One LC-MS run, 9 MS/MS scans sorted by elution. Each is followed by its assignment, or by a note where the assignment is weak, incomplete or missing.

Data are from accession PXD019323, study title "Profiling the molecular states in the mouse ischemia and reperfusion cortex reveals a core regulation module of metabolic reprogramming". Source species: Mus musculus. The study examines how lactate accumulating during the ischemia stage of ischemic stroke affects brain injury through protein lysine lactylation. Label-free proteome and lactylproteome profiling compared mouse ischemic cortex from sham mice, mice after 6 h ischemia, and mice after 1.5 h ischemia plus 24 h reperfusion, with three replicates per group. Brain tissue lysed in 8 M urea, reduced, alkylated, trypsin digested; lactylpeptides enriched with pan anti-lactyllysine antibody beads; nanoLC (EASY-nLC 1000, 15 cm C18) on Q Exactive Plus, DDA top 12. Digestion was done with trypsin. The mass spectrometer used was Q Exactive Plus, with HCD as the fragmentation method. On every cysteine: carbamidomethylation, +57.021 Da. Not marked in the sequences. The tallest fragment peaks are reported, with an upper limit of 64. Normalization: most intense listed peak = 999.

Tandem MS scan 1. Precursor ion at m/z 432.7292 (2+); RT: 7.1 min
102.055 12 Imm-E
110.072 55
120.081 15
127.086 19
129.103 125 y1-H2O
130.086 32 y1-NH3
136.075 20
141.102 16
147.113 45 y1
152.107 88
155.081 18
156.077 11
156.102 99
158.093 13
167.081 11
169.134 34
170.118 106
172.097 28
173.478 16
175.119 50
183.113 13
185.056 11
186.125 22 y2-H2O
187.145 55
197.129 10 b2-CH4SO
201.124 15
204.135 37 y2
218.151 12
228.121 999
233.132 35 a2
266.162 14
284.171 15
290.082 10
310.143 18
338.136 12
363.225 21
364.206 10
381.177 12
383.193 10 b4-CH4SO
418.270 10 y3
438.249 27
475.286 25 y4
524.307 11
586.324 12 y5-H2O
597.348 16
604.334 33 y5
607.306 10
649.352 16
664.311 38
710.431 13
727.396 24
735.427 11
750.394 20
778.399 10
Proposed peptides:
#1 M(ox)LEGK(hib)GK - uncertain

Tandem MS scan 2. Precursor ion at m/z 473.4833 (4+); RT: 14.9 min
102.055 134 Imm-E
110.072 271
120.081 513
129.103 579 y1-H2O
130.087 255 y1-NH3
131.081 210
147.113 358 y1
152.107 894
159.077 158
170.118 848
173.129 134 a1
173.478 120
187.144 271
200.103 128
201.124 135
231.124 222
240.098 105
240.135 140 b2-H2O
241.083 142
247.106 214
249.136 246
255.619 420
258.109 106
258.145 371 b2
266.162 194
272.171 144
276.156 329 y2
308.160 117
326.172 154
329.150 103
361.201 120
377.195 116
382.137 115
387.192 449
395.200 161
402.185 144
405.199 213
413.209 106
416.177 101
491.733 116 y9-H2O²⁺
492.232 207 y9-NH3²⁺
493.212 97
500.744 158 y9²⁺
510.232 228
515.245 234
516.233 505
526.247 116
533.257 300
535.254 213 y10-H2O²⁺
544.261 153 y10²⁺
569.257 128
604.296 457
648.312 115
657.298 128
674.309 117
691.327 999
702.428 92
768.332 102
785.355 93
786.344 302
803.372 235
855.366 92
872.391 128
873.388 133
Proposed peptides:
#1 K(lac)GVTTGTSSAPQPSM(ox)PEK - uncertain

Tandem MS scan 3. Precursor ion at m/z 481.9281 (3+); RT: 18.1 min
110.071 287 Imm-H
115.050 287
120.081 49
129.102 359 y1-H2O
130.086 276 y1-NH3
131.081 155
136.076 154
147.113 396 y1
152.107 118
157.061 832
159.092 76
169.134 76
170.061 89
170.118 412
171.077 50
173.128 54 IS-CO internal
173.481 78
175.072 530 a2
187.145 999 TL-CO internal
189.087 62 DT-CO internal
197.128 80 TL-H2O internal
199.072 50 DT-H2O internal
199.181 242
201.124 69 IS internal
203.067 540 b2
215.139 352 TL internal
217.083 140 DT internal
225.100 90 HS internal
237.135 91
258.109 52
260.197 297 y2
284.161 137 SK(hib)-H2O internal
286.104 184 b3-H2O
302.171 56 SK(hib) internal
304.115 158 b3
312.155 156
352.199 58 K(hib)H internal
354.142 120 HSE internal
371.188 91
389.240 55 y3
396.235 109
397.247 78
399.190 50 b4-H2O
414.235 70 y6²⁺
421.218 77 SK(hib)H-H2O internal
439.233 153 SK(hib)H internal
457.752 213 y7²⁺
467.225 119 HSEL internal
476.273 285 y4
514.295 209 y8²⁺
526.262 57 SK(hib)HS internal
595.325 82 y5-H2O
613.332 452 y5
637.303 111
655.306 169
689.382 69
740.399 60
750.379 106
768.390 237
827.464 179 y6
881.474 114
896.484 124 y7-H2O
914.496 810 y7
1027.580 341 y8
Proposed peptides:
#1 SDTLISK(hib)HSELK - probable

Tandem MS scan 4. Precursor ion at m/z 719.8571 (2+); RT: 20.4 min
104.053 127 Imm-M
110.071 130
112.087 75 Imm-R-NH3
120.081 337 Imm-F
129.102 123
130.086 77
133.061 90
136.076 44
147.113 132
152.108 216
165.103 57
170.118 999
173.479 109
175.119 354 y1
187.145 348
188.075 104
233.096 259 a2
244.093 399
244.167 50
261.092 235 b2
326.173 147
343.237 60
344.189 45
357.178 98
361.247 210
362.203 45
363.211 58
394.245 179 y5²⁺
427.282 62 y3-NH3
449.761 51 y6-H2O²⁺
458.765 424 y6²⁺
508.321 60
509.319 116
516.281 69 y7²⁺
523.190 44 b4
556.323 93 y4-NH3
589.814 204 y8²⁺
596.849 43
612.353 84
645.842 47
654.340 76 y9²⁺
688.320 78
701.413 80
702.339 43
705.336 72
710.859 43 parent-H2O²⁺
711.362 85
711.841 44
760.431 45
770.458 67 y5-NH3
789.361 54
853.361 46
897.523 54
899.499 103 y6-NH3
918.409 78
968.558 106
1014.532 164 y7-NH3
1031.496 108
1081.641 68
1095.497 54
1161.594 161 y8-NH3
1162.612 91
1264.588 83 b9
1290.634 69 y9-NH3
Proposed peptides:
#1 MEFDEK(hib)ELRR - probable

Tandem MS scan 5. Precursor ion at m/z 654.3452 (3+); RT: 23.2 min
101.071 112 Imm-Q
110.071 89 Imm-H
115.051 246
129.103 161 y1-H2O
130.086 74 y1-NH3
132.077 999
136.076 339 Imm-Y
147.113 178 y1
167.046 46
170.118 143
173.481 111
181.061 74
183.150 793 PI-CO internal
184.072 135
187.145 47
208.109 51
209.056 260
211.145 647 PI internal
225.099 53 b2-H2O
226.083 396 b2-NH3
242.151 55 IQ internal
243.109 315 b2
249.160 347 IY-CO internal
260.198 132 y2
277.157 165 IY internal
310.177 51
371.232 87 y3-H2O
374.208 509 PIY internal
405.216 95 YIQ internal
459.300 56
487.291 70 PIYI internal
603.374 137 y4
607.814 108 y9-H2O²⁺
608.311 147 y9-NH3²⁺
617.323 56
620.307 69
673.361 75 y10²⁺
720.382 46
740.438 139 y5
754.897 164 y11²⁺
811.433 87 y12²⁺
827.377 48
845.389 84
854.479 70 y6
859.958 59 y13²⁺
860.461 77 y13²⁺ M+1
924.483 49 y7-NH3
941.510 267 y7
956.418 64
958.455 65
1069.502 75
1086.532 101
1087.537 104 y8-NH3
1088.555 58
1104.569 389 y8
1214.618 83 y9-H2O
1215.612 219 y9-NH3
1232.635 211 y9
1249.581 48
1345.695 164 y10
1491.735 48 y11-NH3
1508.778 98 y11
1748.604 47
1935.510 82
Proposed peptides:
#1 NQPIYIQYSNHK(hib)ELK - probable

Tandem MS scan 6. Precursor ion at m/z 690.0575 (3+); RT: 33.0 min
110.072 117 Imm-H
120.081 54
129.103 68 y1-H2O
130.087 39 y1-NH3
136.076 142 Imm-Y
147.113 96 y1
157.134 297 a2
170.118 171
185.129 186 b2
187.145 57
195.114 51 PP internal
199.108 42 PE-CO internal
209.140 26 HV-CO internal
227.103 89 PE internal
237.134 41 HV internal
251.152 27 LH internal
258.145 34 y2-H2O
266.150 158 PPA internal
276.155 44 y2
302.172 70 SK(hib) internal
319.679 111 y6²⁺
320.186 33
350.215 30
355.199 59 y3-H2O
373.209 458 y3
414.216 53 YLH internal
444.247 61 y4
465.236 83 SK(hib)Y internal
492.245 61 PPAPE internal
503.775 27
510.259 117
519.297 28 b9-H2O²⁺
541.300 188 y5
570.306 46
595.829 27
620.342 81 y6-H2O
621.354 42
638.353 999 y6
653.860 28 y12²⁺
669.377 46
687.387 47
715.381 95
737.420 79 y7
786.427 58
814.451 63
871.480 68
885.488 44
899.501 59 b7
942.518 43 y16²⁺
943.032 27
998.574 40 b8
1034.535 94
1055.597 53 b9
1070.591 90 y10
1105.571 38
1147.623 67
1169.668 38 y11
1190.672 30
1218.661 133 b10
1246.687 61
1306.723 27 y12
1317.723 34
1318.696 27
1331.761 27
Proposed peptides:
#1 LASK(hib)YLHVGYIVPPAPEK - probable

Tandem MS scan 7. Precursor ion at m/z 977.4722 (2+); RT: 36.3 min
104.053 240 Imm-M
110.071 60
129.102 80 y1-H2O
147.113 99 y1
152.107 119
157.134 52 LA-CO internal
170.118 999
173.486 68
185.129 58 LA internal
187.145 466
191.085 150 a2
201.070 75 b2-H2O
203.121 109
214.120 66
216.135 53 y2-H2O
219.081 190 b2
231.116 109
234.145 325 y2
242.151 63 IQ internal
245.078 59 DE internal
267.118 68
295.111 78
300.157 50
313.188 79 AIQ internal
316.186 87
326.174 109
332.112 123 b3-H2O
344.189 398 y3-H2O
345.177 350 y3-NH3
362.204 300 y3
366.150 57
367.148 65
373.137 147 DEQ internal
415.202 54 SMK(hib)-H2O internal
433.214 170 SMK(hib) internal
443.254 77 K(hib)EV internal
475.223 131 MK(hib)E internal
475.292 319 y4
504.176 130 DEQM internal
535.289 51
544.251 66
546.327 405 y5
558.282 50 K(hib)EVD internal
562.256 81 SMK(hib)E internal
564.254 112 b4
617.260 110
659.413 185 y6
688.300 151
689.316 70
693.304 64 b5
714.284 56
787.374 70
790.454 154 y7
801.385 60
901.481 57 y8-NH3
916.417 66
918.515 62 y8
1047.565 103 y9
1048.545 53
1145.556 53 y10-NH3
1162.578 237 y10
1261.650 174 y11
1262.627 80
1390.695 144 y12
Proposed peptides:
#1 MSMK(hib)EVDEQMLAIQSK - probable

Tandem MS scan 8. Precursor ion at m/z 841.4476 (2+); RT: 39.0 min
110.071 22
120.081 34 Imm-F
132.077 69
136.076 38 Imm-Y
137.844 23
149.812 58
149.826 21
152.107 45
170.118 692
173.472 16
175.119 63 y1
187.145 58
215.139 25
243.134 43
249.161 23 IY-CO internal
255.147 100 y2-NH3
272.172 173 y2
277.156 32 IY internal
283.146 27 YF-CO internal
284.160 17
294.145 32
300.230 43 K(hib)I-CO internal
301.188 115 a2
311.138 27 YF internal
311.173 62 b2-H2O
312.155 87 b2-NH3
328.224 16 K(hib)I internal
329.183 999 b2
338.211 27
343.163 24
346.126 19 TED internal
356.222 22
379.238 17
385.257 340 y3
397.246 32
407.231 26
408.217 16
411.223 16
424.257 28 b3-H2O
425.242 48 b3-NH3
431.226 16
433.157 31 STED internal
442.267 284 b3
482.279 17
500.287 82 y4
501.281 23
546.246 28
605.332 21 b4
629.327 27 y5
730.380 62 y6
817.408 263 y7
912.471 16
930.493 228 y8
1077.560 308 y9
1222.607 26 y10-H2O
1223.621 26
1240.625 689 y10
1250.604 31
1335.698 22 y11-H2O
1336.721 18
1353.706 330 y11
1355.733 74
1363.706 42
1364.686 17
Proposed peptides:
#1 NK(hib)IYFLSTEDLPR - probable

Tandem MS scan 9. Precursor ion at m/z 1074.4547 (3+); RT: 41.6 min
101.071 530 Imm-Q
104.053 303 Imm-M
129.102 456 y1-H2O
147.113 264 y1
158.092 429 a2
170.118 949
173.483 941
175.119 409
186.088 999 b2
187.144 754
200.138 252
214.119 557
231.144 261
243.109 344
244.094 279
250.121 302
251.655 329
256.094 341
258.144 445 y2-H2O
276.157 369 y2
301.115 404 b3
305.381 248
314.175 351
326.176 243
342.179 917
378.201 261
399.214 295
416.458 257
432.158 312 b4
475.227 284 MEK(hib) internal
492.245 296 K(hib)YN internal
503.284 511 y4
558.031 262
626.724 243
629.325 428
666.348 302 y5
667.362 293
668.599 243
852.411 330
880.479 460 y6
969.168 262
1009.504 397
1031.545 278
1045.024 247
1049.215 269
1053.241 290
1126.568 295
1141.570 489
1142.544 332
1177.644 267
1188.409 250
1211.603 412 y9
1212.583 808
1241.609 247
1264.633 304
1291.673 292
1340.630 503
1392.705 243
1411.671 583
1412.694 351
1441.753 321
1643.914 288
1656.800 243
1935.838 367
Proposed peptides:
#1 NADMSEDMQQDAVDCATQAMEK(hib)YNIEK - uncertain